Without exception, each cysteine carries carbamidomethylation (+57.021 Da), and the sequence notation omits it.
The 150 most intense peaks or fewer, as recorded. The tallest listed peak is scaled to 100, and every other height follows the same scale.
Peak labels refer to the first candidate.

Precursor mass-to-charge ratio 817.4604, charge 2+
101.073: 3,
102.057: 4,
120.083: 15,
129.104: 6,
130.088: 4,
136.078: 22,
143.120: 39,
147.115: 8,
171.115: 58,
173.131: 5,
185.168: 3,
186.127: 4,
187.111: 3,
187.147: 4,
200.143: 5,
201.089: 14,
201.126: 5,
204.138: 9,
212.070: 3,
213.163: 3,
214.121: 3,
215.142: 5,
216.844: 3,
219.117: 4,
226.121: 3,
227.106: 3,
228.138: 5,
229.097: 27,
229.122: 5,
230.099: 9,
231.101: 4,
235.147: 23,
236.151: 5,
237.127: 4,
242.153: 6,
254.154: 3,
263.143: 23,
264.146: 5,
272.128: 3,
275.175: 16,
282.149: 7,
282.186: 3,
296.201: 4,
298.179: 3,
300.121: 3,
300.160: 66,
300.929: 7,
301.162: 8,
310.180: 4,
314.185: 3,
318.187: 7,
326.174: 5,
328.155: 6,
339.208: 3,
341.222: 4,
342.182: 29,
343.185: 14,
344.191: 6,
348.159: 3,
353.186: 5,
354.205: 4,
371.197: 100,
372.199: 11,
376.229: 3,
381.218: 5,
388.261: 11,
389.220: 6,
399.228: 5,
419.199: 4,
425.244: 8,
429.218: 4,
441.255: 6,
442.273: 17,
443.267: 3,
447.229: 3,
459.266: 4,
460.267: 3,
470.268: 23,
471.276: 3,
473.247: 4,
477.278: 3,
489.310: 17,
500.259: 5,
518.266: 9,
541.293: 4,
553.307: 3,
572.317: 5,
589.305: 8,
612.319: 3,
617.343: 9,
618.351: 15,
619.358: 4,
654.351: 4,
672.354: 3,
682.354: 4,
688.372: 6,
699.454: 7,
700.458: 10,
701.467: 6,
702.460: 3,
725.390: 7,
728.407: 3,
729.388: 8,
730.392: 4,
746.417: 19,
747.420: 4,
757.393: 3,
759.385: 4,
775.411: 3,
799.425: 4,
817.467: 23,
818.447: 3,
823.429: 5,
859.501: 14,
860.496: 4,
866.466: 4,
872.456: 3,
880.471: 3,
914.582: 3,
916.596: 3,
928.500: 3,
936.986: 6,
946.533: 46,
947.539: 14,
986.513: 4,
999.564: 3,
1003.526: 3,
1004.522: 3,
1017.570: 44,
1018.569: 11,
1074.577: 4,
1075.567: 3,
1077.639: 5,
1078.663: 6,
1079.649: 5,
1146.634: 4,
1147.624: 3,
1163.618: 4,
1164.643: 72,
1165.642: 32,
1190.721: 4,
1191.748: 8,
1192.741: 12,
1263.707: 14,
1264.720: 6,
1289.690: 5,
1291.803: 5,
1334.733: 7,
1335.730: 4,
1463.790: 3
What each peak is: -
Leading candidate: not identified
Observed mass: 1632.906 Da

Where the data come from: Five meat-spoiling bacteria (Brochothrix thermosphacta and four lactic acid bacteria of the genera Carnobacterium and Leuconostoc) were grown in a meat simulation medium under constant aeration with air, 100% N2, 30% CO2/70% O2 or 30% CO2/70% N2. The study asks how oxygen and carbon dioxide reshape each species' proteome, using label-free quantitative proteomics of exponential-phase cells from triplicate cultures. Protein cleavage by trypsin. Which instrument and fragmentation? Q Exactive HF-X and HCD.